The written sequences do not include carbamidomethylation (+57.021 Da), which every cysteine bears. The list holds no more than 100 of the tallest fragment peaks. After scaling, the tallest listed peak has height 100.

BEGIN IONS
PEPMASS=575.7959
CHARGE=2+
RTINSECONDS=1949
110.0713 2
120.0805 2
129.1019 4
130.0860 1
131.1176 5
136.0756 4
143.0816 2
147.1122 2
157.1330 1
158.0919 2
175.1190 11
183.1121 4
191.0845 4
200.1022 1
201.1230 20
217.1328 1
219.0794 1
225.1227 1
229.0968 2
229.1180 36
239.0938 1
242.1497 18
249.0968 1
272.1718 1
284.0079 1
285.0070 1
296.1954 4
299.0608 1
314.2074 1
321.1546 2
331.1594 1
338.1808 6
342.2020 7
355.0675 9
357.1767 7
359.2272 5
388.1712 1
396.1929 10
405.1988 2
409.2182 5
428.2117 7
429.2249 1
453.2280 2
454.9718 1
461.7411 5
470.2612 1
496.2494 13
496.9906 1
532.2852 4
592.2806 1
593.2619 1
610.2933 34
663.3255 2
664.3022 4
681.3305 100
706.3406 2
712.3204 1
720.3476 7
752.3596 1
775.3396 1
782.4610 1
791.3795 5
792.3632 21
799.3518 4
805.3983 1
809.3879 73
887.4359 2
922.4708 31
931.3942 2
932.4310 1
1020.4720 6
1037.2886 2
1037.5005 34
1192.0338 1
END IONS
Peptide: IDIQANSAYR
Confidence in the match: 99%
Elemental formula: C49H79N15O17
Calculated mass: 1149.5778 Da
Mass error: -0.5 ppm
Cleavages seen: 9 of 9
Source protein: E3 ubiquitin-protein ligase MGRN1 (MGRN1, O60291)
Location: 15-24
Measured neutral mass: 1149.577 Da
Stretches of unproven order: none
Identified fragments:
mz,ion
175.1190,y1
338.1808,y2
409.2182,y3
496.2494,y4
610.2933,y5
681.3305,y6
809.3879,y7
405.1988,y7^2
922.4708,y8
461.7411,y8^2
1037.5005,y9
229.1180,b2
342.2020,b3
470.2612,b4
158.0919,y1-NH3
321.1546,y2-NH3
592.2806,y5-H2O
593.2619,y5-NH3
663.3255,y6-H2O
664.3022,y6-NH3
791.3795,y7-H2O
792.3632,y7-NH3
396.1929,y7-H2O^2
1020.4720,y9-NH3
453.2280,b4-NH3
201.1230,a2
314.2074,a3
200.1022,int(QA)
242.1497,int(IQ)
357.1767,int(DIQ)
428.2117,int(DIQA)
136.0756,Imm-Y

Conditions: Organism of origin: Homo sapiens. MS2 fragmentation method: HCD.